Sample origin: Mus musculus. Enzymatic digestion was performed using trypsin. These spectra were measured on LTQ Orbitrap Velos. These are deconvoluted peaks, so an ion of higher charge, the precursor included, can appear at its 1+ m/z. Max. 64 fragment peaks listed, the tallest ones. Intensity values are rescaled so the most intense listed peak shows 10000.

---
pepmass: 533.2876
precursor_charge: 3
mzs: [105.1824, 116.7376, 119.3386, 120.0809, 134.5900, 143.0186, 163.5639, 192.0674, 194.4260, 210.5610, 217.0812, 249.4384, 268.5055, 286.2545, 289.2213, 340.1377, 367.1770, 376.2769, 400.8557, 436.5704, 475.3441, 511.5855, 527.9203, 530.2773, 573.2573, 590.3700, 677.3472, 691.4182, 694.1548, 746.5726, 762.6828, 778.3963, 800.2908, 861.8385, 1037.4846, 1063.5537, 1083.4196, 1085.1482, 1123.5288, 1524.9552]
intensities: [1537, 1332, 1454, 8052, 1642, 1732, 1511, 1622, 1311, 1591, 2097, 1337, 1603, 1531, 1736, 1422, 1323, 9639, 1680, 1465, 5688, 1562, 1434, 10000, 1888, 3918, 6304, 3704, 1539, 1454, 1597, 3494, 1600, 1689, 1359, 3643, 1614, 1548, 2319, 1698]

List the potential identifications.
1. [TMT6plex]-GENFTETDVK[TMT6plex]: very strong

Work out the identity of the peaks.
530.2773 [b3]; 376.2769 [y1]; 120.0809 [immonium F]; 677.3472 [b4]; 475.3441 [y2]; 590.3700 [y3]; 691.4182 [y4]; 778.3963 [b5]; 217.0812 [internal-TD]

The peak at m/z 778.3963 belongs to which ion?
m/z 778.3963: b5, the first 5 residues (GENFT), charge 1+.

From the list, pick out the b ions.
b3, b4 and b5.

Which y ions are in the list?
y1, y2, y3 and y4.

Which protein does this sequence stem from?
Major prion protein (Prnp, P04925), residues 194 to 203 (shared; other genes: 1).